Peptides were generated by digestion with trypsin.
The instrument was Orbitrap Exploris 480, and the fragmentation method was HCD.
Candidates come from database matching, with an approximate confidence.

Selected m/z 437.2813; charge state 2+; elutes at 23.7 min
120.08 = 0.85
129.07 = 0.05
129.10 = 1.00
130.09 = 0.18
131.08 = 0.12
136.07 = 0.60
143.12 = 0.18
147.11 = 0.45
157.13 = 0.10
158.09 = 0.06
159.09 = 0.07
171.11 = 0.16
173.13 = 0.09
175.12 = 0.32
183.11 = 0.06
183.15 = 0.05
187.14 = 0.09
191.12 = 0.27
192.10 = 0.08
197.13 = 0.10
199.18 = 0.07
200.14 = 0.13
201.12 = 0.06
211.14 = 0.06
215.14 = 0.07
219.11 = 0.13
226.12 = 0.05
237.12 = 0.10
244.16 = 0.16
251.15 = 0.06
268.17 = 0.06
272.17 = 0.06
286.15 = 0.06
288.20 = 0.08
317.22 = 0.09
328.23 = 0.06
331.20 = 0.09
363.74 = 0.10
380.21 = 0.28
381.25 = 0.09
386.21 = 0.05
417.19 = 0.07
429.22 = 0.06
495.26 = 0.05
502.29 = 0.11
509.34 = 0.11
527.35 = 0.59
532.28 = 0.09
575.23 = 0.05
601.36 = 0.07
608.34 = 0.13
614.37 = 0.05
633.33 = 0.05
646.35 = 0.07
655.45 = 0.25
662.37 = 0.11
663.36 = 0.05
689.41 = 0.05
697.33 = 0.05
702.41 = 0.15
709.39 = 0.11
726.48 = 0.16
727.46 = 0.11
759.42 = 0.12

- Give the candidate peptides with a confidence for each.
  FAKPLGLK, 0.99

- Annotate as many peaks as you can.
  129.10 (y1-H2O), 120.08 (imm(F)), 527.35 (y5), 147.11 (y1), 191.12 (a2), 655.45 (y6), 130.09 (y1-NH3), 726.48 (y7), 219.11 (b2), 363.74 (y7^2), 381.25 (int. PLGL), 317.22 (y3), 328.23 (y6^2), 268.17 (int. PLG), 614.37 (b6)

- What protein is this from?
  RNA helicase (ddx-46, Q965K2), residues 400 to 407.

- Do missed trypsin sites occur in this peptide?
  It has none.

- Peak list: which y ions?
  y1, y3, y5, y6 and y7.

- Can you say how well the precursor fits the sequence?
  The calculated value is m/z 437.2815, and the resulting error is -0.4 ppm.